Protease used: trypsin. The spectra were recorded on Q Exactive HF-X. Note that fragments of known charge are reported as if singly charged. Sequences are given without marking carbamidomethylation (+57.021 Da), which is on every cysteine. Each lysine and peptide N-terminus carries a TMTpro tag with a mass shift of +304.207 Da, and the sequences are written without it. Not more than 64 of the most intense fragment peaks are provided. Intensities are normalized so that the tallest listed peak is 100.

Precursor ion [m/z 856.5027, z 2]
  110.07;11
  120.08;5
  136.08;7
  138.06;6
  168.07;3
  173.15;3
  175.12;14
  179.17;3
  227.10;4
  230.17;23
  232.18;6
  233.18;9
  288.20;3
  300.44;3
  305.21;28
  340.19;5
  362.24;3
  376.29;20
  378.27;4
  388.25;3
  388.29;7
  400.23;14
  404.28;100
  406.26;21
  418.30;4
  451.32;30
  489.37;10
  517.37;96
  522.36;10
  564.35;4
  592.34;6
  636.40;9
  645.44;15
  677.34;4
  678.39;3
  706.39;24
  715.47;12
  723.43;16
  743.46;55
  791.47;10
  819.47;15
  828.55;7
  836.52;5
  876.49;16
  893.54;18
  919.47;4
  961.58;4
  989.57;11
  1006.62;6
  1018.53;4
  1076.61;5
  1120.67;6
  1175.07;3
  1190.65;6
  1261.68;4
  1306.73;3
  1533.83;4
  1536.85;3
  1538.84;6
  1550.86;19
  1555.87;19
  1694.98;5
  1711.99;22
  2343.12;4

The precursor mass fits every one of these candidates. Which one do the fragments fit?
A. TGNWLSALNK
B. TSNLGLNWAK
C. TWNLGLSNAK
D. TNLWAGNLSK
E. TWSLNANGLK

C = TWNLGLSNAK. Compare the matched b and y ions: 6 for A, 6 for B, 18 for C, 6 for D and 6 for E.

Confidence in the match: 99%
Annotation: tag ion at 305.21, a_1 at 378.27, b_1 at 406.26, y_1 at 451.32, y_2 at 522.36, a_2 at 564.35, b_2 at 592.34, y_3 at 636.40, a_3 at 678.39, b_3 at 706.39, y_4 at 723.43, a_4 at 791.47, b_4 at 819.47, y_5 at 836.52, b_5 at 876.49, y_6 at 893.54, a_6 at 961.58, b_6 at 989.57, y_7 at 1006.62, b_7 at 1076.61, y_8 at 1120.67, b_8 at 1190.65, b_9 at 1261.68, y_9 at 1306.73, precursor at 1711.99